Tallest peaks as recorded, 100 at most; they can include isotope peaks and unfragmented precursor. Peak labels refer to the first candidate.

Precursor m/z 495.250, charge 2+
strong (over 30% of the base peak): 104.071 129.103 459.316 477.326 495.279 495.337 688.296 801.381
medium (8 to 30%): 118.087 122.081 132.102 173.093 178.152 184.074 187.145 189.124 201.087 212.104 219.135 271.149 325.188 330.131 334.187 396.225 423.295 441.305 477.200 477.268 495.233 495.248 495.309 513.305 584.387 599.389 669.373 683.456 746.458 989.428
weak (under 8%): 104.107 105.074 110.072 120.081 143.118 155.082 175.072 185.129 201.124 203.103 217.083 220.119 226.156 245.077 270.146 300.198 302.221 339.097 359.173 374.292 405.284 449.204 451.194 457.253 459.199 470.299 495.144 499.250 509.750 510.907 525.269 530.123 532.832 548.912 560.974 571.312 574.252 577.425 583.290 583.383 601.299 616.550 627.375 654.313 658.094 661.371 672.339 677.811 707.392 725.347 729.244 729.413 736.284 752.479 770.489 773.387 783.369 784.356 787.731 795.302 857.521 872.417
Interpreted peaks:
y(1): 118.087
immonium F: 120.081
a(2): 173.093
y(2): 189.124
b(2): 201.087
internal-PNL: 325.188
b(3): 330.131
internal-FPN: 359.173
internal-PNLA: 396.225
a(4): 449.204
b(4): 477.200
prec^2: 495.248
y(5): 513.305
b(5): 574.252
b(6): 688.296
a(7): 773.387
b(7)-18: 783.369
b(7)-17: 784.356
b(7): 801.381
b(8): 872.417
ID: AEEFPNLAV
P(correct): 99%
Not ruled out: n/a
Mods: none
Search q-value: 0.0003
Organism: Homo sapiens
Precursor neutral mass: 988.485 Da
Order taken from the database: A1-E2

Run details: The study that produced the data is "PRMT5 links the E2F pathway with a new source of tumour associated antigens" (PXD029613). Sample source (organism): Homo sapiens. Conditions of this sample: strain: HCT116; material: colon cancer cells. Was there a digestion step? No, the peptides were measured without protease treatment. For these measurements the instrument was Orbitrap Fusion Lumos.